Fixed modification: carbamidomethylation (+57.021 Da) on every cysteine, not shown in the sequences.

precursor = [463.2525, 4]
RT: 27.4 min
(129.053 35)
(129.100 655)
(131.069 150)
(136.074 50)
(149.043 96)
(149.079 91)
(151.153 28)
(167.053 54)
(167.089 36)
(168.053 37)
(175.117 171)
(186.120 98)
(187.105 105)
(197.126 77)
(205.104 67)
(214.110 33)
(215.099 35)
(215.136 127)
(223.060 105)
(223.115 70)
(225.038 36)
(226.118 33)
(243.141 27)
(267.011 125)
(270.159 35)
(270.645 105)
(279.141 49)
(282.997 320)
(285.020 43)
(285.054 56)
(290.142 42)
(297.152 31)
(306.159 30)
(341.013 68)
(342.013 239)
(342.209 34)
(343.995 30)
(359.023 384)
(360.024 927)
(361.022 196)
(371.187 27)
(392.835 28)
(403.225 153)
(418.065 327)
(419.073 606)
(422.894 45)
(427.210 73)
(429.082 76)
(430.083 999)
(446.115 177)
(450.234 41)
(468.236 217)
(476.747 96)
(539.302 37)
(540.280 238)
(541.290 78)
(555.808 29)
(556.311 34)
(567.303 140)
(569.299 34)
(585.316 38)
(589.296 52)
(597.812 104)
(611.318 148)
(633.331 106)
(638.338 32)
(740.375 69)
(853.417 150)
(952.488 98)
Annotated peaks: 175.117 -> y1; 290.142 -> y2; 403.225 -> y3; 540.280 -> y4; 270.645 -> y4^2+; 611.318 -> y5; 306.159 -> y5^2+; 853.417 -> y7; 427.210 -> y7^2+; 952.488 -> y8; 476.747 -> y8^2+; 569.299 -> y10^2+; 597.812 -> y11^2+; 633.331 -> y12^2+; 740.375 -> y14^2+; 585.316 -> b5; 589.296 -> y11-17^2+; 468.236 -> b4-18; 567.303 -> b5-18; 638.338 -> b6-18; 215.136 -> a2; 243.141 -> int GGK; 342.209 -> int KVN
Call: ELKDVAGGKVNQAHLDR
Confidence: confident, 99%
Cleavages seen: 11 of 16
Observed mass: 1848.981 Da
Residues whose order the peaks leave open: E1-K3, D4-V5, G8-K9, N11-Q12

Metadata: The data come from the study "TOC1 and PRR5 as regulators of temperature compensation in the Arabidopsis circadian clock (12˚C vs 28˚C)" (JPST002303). Organism of origin: Arabidopsis thaliana. The proteins underwent trypsin digestion. MS instrument: Orbitrap Exploris 480 | fragmentation: HCD.